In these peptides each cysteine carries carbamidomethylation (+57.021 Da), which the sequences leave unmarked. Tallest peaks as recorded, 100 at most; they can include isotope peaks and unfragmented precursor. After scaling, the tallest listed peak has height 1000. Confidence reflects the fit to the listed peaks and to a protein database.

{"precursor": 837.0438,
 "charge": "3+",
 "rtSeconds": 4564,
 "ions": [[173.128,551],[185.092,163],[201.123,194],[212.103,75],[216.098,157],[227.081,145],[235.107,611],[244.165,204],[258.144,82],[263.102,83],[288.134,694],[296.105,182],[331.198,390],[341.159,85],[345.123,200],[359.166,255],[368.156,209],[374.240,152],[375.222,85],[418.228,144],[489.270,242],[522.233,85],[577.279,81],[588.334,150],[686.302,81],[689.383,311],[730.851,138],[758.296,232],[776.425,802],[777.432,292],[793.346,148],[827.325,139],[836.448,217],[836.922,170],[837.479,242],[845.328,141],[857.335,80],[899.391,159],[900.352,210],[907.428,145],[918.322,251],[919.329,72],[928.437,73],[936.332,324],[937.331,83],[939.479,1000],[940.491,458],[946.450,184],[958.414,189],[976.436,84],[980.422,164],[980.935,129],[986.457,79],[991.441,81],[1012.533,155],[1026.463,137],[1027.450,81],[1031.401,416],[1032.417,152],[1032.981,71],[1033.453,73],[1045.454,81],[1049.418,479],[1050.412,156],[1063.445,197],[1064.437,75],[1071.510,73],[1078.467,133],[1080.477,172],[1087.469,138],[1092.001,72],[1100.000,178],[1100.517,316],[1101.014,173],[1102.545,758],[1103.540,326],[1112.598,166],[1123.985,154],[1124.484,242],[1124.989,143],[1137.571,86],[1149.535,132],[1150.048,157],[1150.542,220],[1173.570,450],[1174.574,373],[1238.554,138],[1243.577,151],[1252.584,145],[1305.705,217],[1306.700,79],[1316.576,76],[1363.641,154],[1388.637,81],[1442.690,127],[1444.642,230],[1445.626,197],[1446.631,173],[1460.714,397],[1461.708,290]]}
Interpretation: SGAGTEDSACIPW[Trp->Kynurenin]AYYSTVDQVK [90%]
Modified residues: oxidation to kynurenine on W13; Error: -0.8 ppm; Explained intensity: 39%; Bond coverage: 13 of 22; Protein: Ceruloplasmin (CP, P00450); Protein positions: 865-887; Species: Homo sapiens
Peaks accounted for:
216.098	b3+
374.240	y3+
489.270	y4+
522.233	PW[Trp->Kynurenin]AY internal
588.334	y5+
689.383	y6+
730.851	y12++
758.296	b9-H2O+
776.425	y7+
777.432	y7+ 13C
918.322	b10-H2O+
919.329	b10-H2O+ 13C
936.332	b10+
937.331	b10+ 13C
939.479	y8+
946.450	y16++
1031.401	b11-H2O+
1049.418	b11+
1102.545	y9+
1103.540	y9+ 13C
1173.570	y10+
1174.574	y10+ 13C
1363.641	y11+
1442.690	y12-H2O+
1460.714	y12+
1461.708	y12+ 13C

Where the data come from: Sample from Homo sapiens. Enzymatic digestion was performed using trypsin. These spectra were measured on Q Exactive HF.